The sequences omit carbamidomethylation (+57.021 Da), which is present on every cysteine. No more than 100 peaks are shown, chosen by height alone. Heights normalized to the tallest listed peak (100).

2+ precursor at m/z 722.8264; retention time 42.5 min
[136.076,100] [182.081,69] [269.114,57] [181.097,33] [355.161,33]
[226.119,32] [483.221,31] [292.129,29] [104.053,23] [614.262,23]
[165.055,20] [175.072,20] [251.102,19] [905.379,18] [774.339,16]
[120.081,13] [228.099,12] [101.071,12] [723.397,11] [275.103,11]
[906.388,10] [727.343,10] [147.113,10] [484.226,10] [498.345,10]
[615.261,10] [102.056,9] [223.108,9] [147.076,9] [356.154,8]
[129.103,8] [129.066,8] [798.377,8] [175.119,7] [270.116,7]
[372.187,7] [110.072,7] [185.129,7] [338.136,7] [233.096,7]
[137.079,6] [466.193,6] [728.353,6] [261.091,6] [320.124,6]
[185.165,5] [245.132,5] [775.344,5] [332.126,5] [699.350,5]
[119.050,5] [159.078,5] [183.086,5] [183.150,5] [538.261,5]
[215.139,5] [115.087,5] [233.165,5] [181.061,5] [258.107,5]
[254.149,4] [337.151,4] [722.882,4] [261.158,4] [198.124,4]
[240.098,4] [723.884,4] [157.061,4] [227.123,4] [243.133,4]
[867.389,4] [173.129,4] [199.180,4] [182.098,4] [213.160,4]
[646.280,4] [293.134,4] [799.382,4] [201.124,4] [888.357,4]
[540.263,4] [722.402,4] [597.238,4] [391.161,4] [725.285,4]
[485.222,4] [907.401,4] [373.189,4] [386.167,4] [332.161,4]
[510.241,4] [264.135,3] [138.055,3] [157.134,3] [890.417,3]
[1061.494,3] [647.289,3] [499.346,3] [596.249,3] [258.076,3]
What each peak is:
m/z 182.081: y1 +Y
m/z 269.114: y2 +S
m/z 540.263: y5 +IAS
m/z 292.129: b2 +YQ
m/z 646.280: b5 +PQE
m/z 774.339: b6 +Q
m/z 905.379: b7 +M
m/z 251.102: y2-18
m/z 338.136: y3-18
m/z 275.103: b2-17
m/z 888.357: b7-17
m/z 264.135: a2
m/z 337.151: int PQE-18
m/z 355.161: int PQE
m/z 373.189: int QMI
m/z 386.167: int QEQ
m/z 483.221: int QPQE
m/z 614.262: int PQEQM
m/z 727.343: int PQEQMI
m/z 101.071: Q immonium
m/z 102.056: E immonium
m/z 104.053: M immonium
m/z 136.076: Y immonium
m/z 137.079: Y immonium+i
m/z 183.086: y1+i
m/z 270.116: y2+i
m/z 293.134: b2+i
m/z 484.226: int QPQE+i
m/z 615.261: int PQEQM+i
m/z 728.353: int PQEQMI+i
m/z 775.344: b6+i
m/z 906.388: b7+i
First choice: YQPQEQMIASSY
Match confidence: confident
Modifications: none
Formula: C63H93N15O22S
Precursor mass error: +2.9 ppm
Share of listed intensity explained: 55%
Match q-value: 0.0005
Precursor neutral mass: 1443.638 Da
Peptide ends: one end was not made by the enzyme
Residues the ladder does not order: Y1-Q2, P3-E5, I8-S10

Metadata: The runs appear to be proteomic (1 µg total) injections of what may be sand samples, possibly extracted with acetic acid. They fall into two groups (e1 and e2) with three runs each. Digest: trypsin. Peptides were fragmented with HCD.